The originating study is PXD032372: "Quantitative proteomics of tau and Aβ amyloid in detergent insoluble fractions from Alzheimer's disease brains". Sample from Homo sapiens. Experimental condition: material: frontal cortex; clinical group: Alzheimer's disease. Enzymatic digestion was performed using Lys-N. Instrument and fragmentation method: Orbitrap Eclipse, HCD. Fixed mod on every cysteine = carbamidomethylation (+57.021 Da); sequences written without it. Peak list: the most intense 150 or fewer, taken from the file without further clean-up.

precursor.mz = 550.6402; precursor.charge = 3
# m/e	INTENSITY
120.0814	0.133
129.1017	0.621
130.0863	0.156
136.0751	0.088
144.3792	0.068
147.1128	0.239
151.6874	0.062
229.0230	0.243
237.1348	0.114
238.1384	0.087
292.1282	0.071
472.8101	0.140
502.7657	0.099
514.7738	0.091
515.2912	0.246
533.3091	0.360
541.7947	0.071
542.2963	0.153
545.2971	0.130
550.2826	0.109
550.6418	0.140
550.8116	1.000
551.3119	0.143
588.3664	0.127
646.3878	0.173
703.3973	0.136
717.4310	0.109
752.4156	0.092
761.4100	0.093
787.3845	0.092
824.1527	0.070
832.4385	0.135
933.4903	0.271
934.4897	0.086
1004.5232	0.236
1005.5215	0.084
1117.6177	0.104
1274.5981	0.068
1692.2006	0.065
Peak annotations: 147.1128: y1; 588.3664: y5; 703.3973: y6; 832.4385: y7; 933.4903: y8; 1004.5232: y9; 502.7657: y9 2+; 1117.6177: y10; 761.4100: y14 2+; 533.3091: b5; 646.3878: b6; 717.4310: b7; 752.4156: b14 2+; 129.1017: y1-H2O; 130.0863: y1-NH3; 515.2912: b5-H2O; 550.6418: prec 3+; 292.1282: internal GFS; 120.0814: Imm-F; 934.4897: y8 isotope; 1005.5215: y9 isotope
Peptide candidates:
#1 KGFSLLATEDKEALK (confidence 99%)
Mods: none | Precursor mass error: -2.9 ppm | Bond coverage: 8 of 14 | Stretches of unproven order: G2-L5, K11-L14